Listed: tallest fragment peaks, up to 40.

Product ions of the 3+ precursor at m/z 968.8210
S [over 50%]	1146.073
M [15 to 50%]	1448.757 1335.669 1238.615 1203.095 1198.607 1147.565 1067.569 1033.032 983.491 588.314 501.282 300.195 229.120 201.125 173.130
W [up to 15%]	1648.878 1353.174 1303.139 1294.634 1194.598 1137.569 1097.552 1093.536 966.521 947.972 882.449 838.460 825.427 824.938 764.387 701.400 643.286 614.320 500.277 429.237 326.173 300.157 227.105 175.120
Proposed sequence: SLVQ[Deamidated]ANPEVAMDSIIHMTQHISPTQR [0.99]
Modifications: deamidation on Q4 | Formula: C123H202N36O41S2 | Mass error: +4.9 ppm | Bond coverage: 21 of 25 | Organism: Homo sapiens | Order taken from the database: S1-L2, S13-I14, P23-Q25
Annotation: 173.130 is a2 | 175.120 is y1 | 201.125 is b2 | 227.105 is internal PE | 229.120 is internal VQ[Deamidated] | 300.157 is internal VQ[Deamidated]A | 300.195 is b3 | 326.173 is internal PEV | 429.237 is b4 | 500.277 is b5 | 501.282 is y4 | 588.314 is y5 | 614.320 is b6 | 701.400 is y6 | 824.938 is y14^2+ | 838.460 is y7 | 882.449 is y15^2+ | 947.972 is y16^2+ | 966.521 is y8 | 983.491 is y17^2+ | 1033.032 is y18^2+ | 1067.569 is y9 | 1093.536 is b20-H2O^2+ | 1097.552 is y19^2+ | 1137.569 is y20-NH3^2+ | 1146.073 is y20^2+ | 1198.607 is y10 | 1203.095 is y21^2+ | 1238.615 is y22^2+ | 1294.634 is y23-NH3^2+ | 1303.139 is y23^2+ | 1335.669 is y11 | 1448.757 is y12 | 1648.878 is y14

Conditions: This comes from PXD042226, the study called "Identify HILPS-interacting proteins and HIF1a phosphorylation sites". The specimen is from Homo sapiens. Experimental condition: material: RNA pull-down eluate; treatment: bait: biotinylated antisense HILPS RNA (control). Proteolysis was carried out with trypsin. Run on Q Exactive, fragmented with HCD.